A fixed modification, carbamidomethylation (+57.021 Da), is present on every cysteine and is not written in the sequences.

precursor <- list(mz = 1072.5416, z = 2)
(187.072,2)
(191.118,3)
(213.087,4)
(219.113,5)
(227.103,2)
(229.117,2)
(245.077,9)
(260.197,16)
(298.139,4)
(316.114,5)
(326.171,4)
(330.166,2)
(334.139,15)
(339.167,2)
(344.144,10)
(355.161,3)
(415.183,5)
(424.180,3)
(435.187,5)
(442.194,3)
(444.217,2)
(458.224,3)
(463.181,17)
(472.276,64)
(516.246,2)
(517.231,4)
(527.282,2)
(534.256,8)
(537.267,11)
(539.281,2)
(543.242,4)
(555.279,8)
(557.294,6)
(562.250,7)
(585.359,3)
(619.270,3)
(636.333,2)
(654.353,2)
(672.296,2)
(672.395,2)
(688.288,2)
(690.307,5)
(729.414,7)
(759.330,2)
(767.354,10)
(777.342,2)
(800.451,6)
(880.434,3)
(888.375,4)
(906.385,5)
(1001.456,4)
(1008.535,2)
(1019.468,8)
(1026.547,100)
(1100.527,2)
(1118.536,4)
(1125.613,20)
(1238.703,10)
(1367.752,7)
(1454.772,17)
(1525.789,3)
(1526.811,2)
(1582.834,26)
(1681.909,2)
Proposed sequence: FADEVGASELVPEAGSIPDIK
Reliability: very high
Molecular formula: C95H150N22O34 | Calculated mass: 2143.0685 Da | Precursor error: +0.1 ppm | Explained intensity: 87% | Cleavages seen: 16 of 20 | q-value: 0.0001 | Source protein: Uncharacterized protein (NVIE_013660, A0A060HJZ5) | Location: 76-96 | Protein's organism: Nitrososphaera viennensis | Residues whose order the peaks leave open: F1-A2, P12-E13, P18-D19, I20-K21
Assignments:
187.07: AD internal
191.12: a_2+
213.09: PD internal
219.11: b_2+
227.10: PE internal
229.12: EV internal
245.08: DE internal
260.20: y_2+
298.14: PEA internal
316.11: ADE internal
326.17: VPE internal
330.17: SEL internal
334.14: b_3+
344.14: DEV internal
355.16: PEAG internal
415.18: ADEV internal
435.19: a_4+
442.19: PEAGS internal
463.18: b_4+
472.28: y_4+
534.26: a_5+
555.28: PEAGSI internal
562.25: b_5+
585.36: y_5+
619.27: b_6+
672.30: b_7-H2O+
672.40: y_6+
690.31: b_7+
729.41: y_7+
759.33: b_8-H2O+
777.34: b_8+
800.45: y_8+
888.38: b_9-H2O+
906.39: b_9+
1001.46: b_10-H2O+
1008.54: y_10-H2O+
1019.47: b_10+
1026.55: y_10+
1100.53: b_11-H2O+
1118.54: b_11+
1125.61: y_11+
1238.70: y_12+
1367.75: y_13+
1454.77: y_14+
1582.83: y_16+
1681.91: y_17+

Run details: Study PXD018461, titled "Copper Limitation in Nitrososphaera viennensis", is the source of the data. Organism: Nitrososphaera viennensis EN76. Sample conditions: strain: EN76; material: cells; treatment: copper limitation (TETA chelator); time: 13 days; extract: TRIzol protein extract. Proteolytic enzyme: trypsin. The data come from Q Exactive Plus. Where isotope peaks gave a fragment's charge, it was converted to its singly charged m/z.